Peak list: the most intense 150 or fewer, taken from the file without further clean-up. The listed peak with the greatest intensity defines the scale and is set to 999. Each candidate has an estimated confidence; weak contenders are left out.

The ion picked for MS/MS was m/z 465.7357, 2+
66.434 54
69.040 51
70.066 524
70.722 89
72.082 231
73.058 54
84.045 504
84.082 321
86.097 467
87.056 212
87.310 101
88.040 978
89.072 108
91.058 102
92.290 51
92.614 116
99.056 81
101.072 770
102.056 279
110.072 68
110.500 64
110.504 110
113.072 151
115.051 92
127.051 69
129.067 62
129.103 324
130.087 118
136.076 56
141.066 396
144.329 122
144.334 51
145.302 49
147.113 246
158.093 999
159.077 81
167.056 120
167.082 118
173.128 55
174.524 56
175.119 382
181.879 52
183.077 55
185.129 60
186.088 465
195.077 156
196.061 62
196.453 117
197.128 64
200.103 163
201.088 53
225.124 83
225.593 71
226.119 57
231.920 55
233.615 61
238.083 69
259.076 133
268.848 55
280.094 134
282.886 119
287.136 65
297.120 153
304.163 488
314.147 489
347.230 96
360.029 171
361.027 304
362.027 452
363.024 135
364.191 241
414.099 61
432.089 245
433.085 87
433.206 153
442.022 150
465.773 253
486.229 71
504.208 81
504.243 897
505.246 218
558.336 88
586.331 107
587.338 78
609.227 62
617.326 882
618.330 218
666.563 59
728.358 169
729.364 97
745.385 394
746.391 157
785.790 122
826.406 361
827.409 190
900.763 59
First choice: NAQIAEER
Estimated confidence: near certain
Not ruled out: n/a
Modifications: none | Formula: C37H63N13O15 | Share of listed intensity explained: 47% | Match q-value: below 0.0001 | From protein: Myosin-9 (MYH9, A0A671YF00) | Species: Sparus aurata | Measured neutral mass: 929.457 Da
Identified fragments:
175.119	y1
304.163	y2
433.206	y3
504.243	y4
617.326	y5
745.385	y6
186.088	b2
314.147	b3
287.136	y2-NH3
486.229	y4-H2O
728.358	y6-NH3
364.191	y6-H2O^2
297.120	b3-NH3
87.056	a1
158.093	a2
84.045	imm. E-H2O
86.097	imm. L/I
101.072	imm. Q
102.056	imm. E
505.246	y4 M+1
618.330	y5 M+1
729.364	y6-NH3 M+1
746.391	y6 M+1

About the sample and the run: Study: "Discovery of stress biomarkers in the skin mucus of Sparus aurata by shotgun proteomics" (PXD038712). Sample source (organism): Sparus aurata. Proteins were cut into peptides with trypsin. Source instrument: Q Exactive.